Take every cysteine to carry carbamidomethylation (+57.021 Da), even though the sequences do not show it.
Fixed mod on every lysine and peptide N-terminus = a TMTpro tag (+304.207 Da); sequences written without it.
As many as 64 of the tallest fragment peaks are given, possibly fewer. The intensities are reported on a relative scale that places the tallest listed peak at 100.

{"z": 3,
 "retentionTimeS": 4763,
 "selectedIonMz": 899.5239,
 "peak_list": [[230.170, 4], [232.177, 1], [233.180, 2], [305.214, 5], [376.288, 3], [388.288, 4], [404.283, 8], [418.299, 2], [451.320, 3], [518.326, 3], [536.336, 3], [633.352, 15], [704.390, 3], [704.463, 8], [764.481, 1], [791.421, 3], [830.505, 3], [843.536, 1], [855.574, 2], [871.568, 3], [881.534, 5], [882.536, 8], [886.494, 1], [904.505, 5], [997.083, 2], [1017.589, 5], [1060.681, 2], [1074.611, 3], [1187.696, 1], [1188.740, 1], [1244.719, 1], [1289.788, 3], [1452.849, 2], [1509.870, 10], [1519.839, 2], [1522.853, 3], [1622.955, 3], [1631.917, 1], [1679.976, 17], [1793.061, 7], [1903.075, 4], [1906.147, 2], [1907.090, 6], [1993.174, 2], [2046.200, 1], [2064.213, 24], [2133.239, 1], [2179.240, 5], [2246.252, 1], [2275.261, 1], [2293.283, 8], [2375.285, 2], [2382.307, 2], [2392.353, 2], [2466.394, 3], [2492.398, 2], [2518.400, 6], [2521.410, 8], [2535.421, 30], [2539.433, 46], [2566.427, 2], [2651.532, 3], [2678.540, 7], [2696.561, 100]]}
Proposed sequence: VNN(+0.98)ASLIGLGYTQSLRPGVK, 0.98
Modifications: deamidation on N3 | Monoisotopic mass: 2695.5518 Da | Matched intensity: 61% | Bond coverage: 15 of 19 | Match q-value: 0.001 | Source protein: Non-selective voltage-gated ion channel VDAC3 (Vdac3, Q9R1Z0) | Position in protein: 237-256 | Organism: Rattus norvegicus | Neutral mass: 2695.550 Da | Stretches of unproven order: S14-R16, P17-V19
Matched peaks: 305.214 (intact tag); 376.288 (a1); 404.283 (b1); 451.320 (y1); 518.326 (b2); 633.352 (b3); 704.390 (b4); 704.463 (y4); 791.421 (b5); 843.536 (y5-NH3); 886.494 (b6-H2O); 904.505 (b6); 997.083 (y16 2+); 1017.589 (b7); 1060.681 (y7); 1074.611 (b8); 1187.696 (b9); 1188.740 (y8); 1244.719 (b10); 1289.788 (y9); 1452.849 (y10); 1509.870 (y11); 1622.955 (y12); 1679.976 (y13); 1793.061 (y14); 1906.147 (y15); 1993.174 (y16); 2046.200 (y17-H2O); 2064.213 (y17); 2179.240 (y18); 2246.252 (b19); 2275.261 (y19-H2O); 2293.283 (y19); 2696.561 (precursor)

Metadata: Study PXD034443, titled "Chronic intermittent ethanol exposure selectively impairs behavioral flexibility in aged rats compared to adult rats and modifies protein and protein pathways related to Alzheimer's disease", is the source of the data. Organism of origin: Rattus norvegicus. Experimental condition: material: hippocampus; time: aged (70 weeks old at start); tmt mix: ethanol gavage and water gavage rats; fraction: 16. The enzyme used for digestion was trypsin. The instrument used was Q Exactive HF.